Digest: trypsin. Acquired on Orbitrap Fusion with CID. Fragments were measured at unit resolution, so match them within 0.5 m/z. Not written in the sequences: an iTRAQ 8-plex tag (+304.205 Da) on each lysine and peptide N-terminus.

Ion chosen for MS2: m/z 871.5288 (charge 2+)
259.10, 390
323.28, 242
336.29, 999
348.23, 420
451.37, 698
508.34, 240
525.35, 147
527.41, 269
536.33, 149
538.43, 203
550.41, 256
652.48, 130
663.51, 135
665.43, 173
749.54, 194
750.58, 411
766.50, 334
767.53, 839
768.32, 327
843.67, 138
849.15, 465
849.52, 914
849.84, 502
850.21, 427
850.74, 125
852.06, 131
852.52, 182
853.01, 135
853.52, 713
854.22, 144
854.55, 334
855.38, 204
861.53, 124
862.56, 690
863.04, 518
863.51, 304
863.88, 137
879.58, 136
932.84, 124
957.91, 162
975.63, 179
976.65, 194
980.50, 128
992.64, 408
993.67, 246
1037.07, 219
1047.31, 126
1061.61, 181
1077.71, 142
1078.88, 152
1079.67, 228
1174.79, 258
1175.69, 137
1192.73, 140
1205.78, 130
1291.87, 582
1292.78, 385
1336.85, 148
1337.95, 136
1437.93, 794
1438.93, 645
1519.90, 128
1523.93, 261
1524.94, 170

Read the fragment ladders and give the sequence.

Precursor (2+) at m/z 871.5288: neutral mass 1741.043 Da.

Reading the y ions from the C-terminus, with water plus a proton (19.018) as the start:
y1 451.37: +432.35 = K(+304.21)
y2 550.41: +99.04 = V
y3 663.51: +113.10 = L/I
y4 750.58: +87.07 = S
y6 976.65: +226.07 = tentatively E + P, or L/I + L/I, order unknown
y7 1077.71: +101.06 = T
y8 1205.78: +128.07 = Q
y9 1336.85: +131.07 = M
Intact peptide (MH+) less the final y ion: 405.20 = T with the terminal +304.21

b ions, from the N-terminus, starting at a proton (1.007):
b ion 665.43: +664.42 = a gap, not read here
b ion 766.50: +101.07 = T
b ion 879.58: +113.08 = L/I
b ion 992.64: +113.06 = L/I
b ion 1079.67: +87.03 = S
b ion 1192.73: +113.06 = L/I
b ion 1291.87: +99.14 = V
Final b -> MH+ less water: 432.17 = K(+304.21)

The matched sequence, TMQTLLSLVK, has a theoretical mass of 1741.063 Da. The masses do not tell L from I, so that choice is not read from the ladders.

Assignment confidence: very high, 99%
Labelled peaks: 451.37 -> y1 | 550.41 -> y2 | 663.51 -> y3 | 665.43 -> b3 | 749.54 -> b4-NH3 | 750.58 -> y4 | 766.50 -> b4 | 861.53 -> b5-H2O | 862.56 -> p-H2O++ | 879.58 -> b5 | 975.63 -> b6-NH3 | 976.65 -> y6 | 992.64 -> b6 | 993.67 -> b6 isotope | 1061.61 -> b7-H2O | 1077.71 -> y7 | 1079.67 -> b7 | 1174.79 -> b8-H2O | 1192.73 -> b8 | 1205.78 -> y8 | 1291.87 -> b9 | 1292.78 -> b9 isotope | 1336.85 -> y9 | 1337.95 -> y9 isotope